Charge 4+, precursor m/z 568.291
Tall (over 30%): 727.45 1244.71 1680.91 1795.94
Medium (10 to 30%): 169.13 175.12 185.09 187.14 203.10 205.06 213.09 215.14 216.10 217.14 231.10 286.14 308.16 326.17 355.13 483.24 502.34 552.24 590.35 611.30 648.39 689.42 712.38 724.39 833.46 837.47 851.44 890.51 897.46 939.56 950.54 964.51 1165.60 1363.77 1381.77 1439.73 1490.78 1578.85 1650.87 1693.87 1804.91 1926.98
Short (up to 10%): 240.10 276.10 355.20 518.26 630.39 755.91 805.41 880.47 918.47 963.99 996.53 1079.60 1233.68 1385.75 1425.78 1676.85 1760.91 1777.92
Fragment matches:
175.12 → y1
187.14 → TL-28 internal
203.10 → a2
213.09 → b2-18
215.14 → TL internal
231.10 → b2
286.14 → DAV internal
326.17 → b3-18
355.20 → PEK internal
502.34 → y4
518.26 → PEKY internal
630.39 → y5
727.45 → y6
755.91 → y12^2
890.51 → y7
963.99 → y16^2
1244.71 → y10
1381.77 → y11
1680.91 → y14
1777.92 → y15-18
1795.94 → y15
1926.98 → y16
Putative IDs:
* ETLMDAVEHPEKYPQLTIR (confidence 0.99)
PTMs: none | Elemental formula: C100H160N26O32S | Calculated monoisotopic mass: 2269.1413 Da | Explained intensity: 48% | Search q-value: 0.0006 | Protein match: Autonomous glycyl radical cofactor (grcA, A0A7H8UED2) | Species: Enterobacter cloacae | Precursor neutral mass: 2269.135 Da | Residues whose order the peaks leave open: E1-T2, A6-V7, P10-K12, L16-I18

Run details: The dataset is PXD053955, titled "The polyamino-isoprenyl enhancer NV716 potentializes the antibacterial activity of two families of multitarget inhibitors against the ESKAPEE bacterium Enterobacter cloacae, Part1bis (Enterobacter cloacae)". The sample analysed here came from Enterobacter cloacae. The sample: strain: ATCC 23355; material: cell lysate; extract: streptavidin enrichment of click-labelled proteins. Proteins were cut into peptides with trypsin. Instrument used: Q Exactive Plus. The software merged each recognised isotope cluster into one peak at charge 1.